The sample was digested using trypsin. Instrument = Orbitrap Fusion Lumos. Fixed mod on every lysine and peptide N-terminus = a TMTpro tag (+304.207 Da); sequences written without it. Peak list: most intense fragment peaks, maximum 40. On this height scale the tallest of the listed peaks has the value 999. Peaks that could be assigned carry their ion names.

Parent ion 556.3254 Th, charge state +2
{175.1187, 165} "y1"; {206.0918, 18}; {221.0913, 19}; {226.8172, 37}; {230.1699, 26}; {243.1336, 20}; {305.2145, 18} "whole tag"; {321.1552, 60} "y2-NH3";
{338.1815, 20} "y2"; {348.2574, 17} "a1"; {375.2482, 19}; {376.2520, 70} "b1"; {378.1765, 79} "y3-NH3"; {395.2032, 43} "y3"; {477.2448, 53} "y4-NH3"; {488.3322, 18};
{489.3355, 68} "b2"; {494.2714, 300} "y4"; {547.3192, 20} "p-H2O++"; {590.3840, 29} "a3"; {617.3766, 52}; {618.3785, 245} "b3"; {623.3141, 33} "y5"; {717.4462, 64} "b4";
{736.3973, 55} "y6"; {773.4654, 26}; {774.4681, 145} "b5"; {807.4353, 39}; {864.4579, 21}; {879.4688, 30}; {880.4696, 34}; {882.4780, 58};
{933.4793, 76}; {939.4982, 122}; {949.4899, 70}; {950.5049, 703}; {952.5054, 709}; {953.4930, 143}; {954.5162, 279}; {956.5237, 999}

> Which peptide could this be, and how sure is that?
- ALEVGYR, very strong

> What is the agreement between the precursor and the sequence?
The m/z should be 556.3252 in theory, so the error is +0.4 ppm.

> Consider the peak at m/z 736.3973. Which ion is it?
m/z: 736.3973 | Ion: y6 | Description: the last 6 residues (LEVGYR), charge 1+